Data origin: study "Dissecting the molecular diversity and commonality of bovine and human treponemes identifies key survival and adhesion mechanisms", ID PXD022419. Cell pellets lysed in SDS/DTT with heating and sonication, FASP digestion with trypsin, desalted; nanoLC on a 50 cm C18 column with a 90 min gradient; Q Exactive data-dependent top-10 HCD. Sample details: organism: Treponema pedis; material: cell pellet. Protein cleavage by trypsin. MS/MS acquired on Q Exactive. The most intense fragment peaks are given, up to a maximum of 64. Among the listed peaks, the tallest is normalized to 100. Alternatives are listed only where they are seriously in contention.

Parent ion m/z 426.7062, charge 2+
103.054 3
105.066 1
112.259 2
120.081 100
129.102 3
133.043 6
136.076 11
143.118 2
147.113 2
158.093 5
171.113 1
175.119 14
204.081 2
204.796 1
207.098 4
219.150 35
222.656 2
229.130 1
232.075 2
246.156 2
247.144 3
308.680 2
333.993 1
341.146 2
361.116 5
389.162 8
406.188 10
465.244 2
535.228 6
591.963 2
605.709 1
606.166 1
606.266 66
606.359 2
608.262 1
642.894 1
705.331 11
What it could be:
1. FVAEC[Carbamidomethyl]AR	very strong, 99%
Mods: carbamidomethylation on C5
Bonds covered: 6 of 6
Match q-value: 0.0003
Protein: Glycine reductase complex protein GrdD (grdD, S5ZS10)
Protein positions: 273-279
Precursor neutral mass: 851.398 Da
Residues the ladder does not order: none
Ion assignments:
  120.081 F immonium
  133.043 C(cam) immonium
  143.118 int(VA-CO)
  158.093 y1-NH3
  171.113 int(VA)
  175.119 y1
  204.081 int(C[Carbamidomethyl]A-CO)
  219.150 a2
  229.130 b2-H2O
  232.075 int(C[Carbamidomethyl]A)
  246.156 y2
  247.144 b2
  361.116 int(AEC[Carbamidomethyl])
  389.162 y3-NH3
  406.188 y3
  535.228 y4
  606.266 y5
  705.331 y6